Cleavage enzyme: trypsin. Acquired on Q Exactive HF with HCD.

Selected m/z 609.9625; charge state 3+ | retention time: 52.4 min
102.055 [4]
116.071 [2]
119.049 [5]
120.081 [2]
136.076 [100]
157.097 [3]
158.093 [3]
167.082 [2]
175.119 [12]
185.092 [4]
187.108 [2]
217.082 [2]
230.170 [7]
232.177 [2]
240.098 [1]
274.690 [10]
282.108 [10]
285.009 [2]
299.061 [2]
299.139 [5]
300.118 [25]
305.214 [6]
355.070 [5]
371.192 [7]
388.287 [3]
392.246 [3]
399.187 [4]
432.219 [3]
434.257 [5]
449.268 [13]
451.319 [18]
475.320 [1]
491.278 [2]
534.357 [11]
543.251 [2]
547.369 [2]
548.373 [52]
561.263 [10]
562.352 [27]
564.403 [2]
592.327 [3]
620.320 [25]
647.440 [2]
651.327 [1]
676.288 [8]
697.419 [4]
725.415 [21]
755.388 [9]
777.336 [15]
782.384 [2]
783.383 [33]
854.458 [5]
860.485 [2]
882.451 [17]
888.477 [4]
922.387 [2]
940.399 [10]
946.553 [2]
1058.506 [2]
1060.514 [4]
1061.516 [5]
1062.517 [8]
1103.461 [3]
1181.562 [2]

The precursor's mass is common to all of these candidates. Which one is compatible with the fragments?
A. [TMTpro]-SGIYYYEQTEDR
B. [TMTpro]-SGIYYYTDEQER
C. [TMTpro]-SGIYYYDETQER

Answer: B
Matched b and y ions by option: 9 for A, 12 for B and 10 for C.

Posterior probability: 99%
Fragment ions:
136.076,Imm-Y
562.352,b(3)
725.415,b(4)
777.336,y(6)
449.268,b(2)
175.119,y(1)
534.357,a(3)
561.263,y(4)
940.399,y(7)
676.288,y(5)
305.214,cleaved tag
697.419,a(4)
888.477,b(5)
102.055,Imm-E
432.219,y(3)
1103.461,y(8)
392.246,b(1)
158.093,y(1)-NH3
922.387,y(7)-H2O
543.251,y(4)-H2O
860.485,a(5)
217.082,int(TD)
Probably co-isolated: [TMTpro]-EGEYVPSDVPK[TMTpro], charge 3, m/z 610.00; its peaks: y(1) 451.319, b(2) 491.278, y(2) 548.373, b(3) 620.320, y(3) 647.440, b(4) 783.383, b(5) 882.451, y(6) 946.553, b(8) 1181.562